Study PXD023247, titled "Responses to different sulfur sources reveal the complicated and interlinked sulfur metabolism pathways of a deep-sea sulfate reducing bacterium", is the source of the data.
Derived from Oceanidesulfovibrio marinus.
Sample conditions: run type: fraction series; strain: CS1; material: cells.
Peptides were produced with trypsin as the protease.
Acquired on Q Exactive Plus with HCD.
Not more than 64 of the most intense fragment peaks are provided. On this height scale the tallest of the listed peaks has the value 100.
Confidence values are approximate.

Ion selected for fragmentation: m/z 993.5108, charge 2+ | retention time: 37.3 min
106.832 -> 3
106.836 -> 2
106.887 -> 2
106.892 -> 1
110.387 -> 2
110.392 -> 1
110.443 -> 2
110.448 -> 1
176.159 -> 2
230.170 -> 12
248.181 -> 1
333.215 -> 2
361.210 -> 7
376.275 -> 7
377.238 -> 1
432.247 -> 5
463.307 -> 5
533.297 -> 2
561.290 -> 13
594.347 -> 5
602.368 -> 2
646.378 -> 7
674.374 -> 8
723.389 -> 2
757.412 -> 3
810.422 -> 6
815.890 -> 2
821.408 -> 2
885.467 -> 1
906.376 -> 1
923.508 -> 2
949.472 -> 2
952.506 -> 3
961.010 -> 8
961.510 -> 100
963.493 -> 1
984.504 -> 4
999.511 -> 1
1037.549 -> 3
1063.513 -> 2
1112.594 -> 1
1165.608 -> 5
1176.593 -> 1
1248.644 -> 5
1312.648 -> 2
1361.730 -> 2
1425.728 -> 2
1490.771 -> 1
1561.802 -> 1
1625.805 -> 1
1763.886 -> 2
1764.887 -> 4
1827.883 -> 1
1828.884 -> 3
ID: (+229.16)-MAEIM(+15.99)GANISEMSK(+229.16), very high, 99%
Chemical formula: C77[13C]8H146N18[15N]2O27S3
Theoretical neutral mass: 1985.0038 Da
Mass error: +1.7 ppm
Explained intensity: 82%
Backbone bonds with an ion: 12 of 13
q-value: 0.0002
Protein match: Iron-containing alcohol dehydrogenase (DQK91_21595, A0A6P1Z9T4)
Position in protein: 307-320
Fragment annotation:
- 376.28: y1
- 463.31: y2
- 594.35: y3
- 723.39: y4
- 810.42: y5
- 923.51: y6
- 1037.55: y7
- 1165.61: y9
- 1312.65: y10
- 1425.73: y11
- 1625.81: y13
- 361.21: b1
- 432.25: b2
- 561.29: b3
- 674.37: b4
- 821.41: b5
- 949.47: b7
- 1063.51: b8
- 1176.59: b9
- 1248.64: y10-64
- 1361.73: y11-64
- 1490.77: y12-64
- 1561.80: y13-64
- 757.41: b5-64
- 885.47: b7-64
- 999.51: b8-64
- 1112.59: b9-64
- 333.22: a1
- 533.30: a3
- 646.38: a4
- 961.51: precursor-64(2+)
- 984.50: precursor-18(2+)
- 230.17: cleaved tag